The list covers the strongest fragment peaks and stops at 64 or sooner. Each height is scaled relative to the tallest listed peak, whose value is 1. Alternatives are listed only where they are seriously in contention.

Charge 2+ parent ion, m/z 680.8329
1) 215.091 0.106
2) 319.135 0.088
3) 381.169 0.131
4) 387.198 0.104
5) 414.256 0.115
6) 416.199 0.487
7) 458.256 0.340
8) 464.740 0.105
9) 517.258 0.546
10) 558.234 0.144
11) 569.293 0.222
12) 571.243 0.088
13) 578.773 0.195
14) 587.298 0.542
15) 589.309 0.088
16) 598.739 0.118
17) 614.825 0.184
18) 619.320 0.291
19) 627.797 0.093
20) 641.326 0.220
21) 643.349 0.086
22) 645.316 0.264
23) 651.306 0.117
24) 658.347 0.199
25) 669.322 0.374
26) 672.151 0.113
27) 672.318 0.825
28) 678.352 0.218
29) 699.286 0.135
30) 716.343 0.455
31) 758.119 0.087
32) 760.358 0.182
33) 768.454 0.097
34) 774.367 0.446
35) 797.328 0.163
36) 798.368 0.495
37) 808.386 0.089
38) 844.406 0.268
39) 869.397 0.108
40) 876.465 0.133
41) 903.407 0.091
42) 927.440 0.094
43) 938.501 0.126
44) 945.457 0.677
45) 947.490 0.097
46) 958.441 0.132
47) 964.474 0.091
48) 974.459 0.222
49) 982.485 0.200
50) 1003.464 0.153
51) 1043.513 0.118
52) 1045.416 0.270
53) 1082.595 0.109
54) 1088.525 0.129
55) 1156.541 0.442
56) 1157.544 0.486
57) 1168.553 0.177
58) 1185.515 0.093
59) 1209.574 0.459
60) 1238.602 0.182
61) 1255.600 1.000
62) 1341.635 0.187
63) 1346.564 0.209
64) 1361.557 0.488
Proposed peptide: SSVLAEEQTPNVS
Probability: 0.99
Calculated mass: 1359.6518 Da
Precursor mass error: -0.4 ppm
Explained intensity: 46%
Bonds covered: 8 of 12
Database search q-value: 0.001
Neutral mass: 1359.651 Da
Cleavage: one end was not made by the enzyme
Interpreted peaks: 458.256 b5 | 517.258 y5 | 569.293 b6-H2O | 587.298 b6 | 645.316 y6 | 672.318 prec-NH3(2+) | 716.343 b7 | 774.367 y7 | 844.406 b8 | 903.407 y8 | 927.440 b9-H2O | 945.457 b9 | 974.459 y9 | 1156.541 b11 | 1157.544 b11 iso1 | 1238.602 b12-NH3 | 1255.600 b12

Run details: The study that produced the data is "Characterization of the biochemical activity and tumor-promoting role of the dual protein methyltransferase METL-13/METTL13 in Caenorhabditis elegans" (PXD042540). The biological material was derived from Caenorhabditis elegans. The study tests whether the C. elegans METTL13 ortholog METL-13 methylates elongation factor EEF-1A at the N-terminal G2 and at K55, as the human enzyme does. EEF-1A was enriched from wild-type and metl-13(tm6870) mutant worm extracts, and its methylation was measured by LC-MS/MS. Protease used: Glu-C.